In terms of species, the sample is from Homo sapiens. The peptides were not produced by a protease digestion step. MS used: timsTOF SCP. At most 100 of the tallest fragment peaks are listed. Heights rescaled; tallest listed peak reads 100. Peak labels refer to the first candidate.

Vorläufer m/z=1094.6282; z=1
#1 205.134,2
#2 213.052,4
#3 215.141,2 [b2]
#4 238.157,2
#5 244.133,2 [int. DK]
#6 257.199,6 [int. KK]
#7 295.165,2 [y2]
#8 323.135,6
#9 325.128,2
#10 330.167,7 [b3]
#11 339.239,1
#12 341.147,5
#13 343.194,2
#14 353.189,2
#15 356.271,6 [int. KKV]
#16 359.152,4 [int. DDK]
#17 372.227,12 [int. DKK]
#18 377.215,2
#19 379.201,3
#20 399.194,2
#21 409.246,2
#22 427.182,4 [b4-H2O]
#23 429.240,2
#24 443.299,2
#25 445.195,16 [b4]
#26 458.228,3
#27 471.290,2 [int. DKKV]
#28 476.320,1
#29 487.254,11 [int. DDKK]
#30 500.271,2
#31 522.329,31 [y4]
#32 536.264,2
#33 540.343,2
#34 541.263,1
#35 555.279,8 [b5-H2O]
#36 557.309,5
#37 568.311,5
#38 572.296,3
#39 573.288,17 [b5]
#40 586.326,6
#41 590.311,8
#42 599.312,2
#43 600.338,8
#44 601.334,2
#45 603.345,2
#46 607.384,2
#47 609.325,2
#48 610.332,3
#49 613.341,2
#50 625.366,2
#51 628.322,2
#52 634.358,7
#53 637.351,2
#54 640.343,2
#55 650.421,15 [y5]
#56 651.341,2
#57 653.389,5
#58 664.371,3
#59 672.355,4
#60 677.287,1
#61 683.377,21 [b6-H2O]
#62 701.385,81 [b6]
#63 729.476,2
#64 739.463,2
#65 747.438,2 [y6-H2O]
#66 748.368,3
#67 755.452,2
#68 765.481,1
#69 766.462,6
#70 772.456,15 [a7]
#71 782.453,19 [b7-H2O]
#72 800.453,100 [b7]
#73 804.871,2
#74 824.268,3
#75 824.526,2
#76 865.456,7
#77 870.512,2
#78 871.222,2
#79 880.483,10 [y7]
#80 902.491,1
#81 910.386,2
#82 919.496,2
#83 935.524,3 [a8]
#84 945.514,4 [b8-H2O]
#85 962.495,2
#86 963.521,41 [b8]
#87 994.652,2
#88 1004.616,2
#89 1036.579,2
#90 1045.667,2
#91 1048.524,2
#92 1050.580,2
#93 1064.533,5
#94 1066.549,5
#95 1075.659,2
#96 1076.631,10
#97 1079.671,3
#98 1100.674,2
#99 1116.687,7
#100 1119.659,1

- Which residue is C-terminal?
  Leucine or isoleucine (L/I).

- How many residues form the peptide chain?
  Residues: 9.

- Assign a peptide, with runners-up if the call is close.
  TLDDKKVYL (99%)

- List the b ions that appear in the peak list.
  b2, b3, b4, b5, b6, b7 and b8.

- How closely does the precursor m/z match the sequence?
  The m/z calculates to 1094.6092, so the error is +17.4 ppm.

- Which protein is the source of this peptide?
  Coiled-coil domain-containing protein 93 (CCDC93, Q567U6), residues 524 to 532.